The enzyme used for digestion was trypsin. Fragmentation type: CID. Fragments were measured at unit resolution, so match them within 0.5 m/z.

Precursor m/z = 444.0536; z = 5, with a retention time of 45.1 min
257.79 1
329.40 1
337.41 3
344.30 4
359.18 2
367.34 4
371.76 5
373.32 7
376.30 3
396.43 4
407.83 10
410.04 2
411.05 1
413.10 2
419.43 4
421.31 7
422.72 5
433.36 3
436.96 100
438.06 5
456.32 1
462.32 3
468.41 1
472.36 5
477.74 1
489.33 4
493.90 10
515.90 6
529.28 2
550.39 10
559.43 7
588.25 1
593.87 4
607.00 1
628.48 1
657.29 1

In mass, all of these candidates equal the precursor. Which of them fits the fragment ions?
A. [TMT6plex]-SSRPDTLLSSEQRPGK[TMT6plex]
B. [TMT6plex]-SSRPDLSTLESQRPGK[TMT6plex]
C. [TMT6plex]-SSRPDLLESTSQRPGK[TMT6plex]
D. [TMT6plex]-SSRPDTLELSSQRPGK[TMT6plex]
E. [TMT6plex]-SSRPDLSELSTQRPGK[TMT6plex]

A
Totals of matched b and y ions: 15 for A, 8 for B, 5 for C, 8 for D and 5 for E.

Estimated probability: 99%
Matched peaks: 407.83 (y5 2+); 433.36 (y2); 436.96 (b6 2+); 493.90 (b7 2+); 550.39 (b8 2+ or y8-H2O 2+); 559.43 (y8 2+); 593.87 (b9 2+)